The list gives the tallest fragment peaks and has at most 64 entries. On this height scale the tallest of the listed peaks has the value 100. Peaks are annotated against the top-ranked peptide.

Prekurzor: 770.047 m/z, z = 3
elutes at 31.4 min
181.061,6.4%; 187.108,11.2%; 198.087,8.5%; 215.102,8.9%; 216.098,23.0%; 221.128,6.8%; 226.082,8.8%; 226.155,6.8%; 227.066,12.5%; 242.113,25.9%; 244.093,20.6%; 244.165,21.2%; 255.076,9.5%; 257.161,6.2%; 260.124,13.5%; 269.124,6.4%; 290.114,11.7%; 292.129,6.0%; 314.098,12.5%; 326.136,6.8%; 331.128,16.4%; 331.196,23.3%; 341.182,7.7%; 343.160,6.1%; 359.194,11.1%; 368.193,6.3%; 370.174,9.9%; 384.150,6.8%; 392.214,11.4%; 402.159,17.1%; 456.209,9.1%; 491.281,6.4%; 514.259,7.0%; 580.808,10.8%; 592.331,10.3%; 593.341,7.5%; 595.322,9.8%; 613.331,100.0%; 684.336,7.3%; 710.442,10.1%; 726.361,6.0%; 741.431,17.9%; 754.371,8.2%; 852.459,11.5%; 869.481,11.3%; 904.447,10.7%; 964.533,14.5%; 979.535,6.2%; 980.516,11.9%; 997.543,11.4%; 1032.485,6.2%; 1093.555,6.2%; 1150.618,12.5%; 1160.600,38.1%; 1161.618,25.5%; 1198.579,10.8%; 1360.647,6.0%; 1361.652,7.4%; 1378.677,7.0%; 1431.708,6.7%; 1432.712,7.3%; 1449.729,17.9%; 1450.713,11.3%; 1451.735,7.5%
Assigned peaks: 244.165 [y2+]; 331.196 [y3+]; 613.331 [y6+]; 741.431 [y7+]; 869.481 [y8+]; 997.543 [y9+]; 1160.600 [y10+]; 580.808 [y10++]; 1378.677 [y11+]; 1449.729 [y12+]; 904.447 [y16++]; 402.159 [b4+]; 226.155 [y2-H2O+]; 221.128 [y4-H2O++]; 595.322 [y6-H2O+]; 852.459 [y8-NH3+]; 979.535 [y9-H2O+]; 980.516 [y9-NH3+]; 1360.647 [y11-H2O+]; 1361.652 [y11-NH3+]; 1431.708 [y12-H2O+]; 1432.712 [y12-NH3+]; 269.124 [b3-H2O+]; 384.150 [b4-H2O+]; 187.108 [int(VS)]; 198.087 [int(SQ-H2O)]; 215.102 [int(DV)]; 216.098 [int(SQ)]; 242.113 [int(STA-H2O)]; 244.093 [int(QD)]; 257.161 [int(QK)]; 260.124 [int(STA)]; 290.114 [int(AW[Dioxidation])]; 292.129 [int(YQ)]; 343.160 [int(QDV)]; 359.194 [int(VSTA)]; 370.174 [int(PGQS)]
What it could be:
1. ASQDVSTAVAW[Dioxidation]YQQKPGQSPK - probable, 90%
Modified residues: dioxidation on W11
Monoisotopic mass: 2307.1131 Da
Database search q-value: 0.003
Observed mass: 2307.119 Da
Order not fixed by the main ion series: A1-D4, S6-V9, P16-Q18, P20-K21

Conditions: Digestion enzyme: trypsin. Tandem mass spectra were obtained on Q Exactive by means of HCD fragmentation.